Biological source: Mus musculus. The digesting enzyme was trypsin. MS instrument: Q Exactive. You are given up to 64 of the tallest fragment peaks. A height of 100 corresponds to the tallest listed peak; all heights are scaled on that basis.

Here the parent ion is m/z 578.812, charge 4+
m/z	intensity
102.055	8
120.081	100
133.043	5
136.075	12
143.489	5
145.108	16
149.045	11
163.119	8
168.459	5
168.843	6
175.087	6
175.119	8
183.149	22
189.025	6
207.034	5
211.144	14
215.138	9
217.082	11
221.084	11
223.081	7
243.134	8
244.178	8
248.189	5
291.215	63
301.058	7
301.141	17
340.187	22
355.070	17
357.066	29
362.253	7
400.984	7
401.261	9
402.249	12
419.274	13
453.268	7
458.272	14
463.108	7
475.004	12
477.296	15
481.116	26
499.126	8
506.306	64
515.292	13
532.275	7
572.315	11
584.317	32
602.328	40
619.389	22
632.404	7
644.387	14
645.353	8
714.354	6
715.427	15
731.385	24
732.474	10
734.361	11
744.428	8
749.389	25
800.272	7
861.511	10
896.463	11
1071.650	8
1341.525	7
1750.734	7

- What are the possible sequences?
  [iTRAQ4plex]-VVDGSFFSEEPLELLSQK[iTRAQ4plex]
Conf.: very strong, 99%

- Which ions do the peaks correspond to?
  120.081 immonium F, 506.306 y3, 291.215 y1, 602.328 b5, 584.317 b5-H2O, 749.389 b6, 731.385 b6-H2O, 619.389 y4, 340.187 EPL internal, 183.149 PL-CO internal, 145.108 cleaved tag, 211.144 PL internal, 458.272 b3, 515.292 b4, 419.274 y2, 402.249 y2-NH3, 896.463 b7, 217.082 SE internal, 861.511 y6, 732.474 y5, 401.261 y2-H2O, 215.138 LE-CO internal, 244.178 b1, 243.134 LE internal, 102.055 immonium E, 1071.650 y8, 453.268 PLEL internal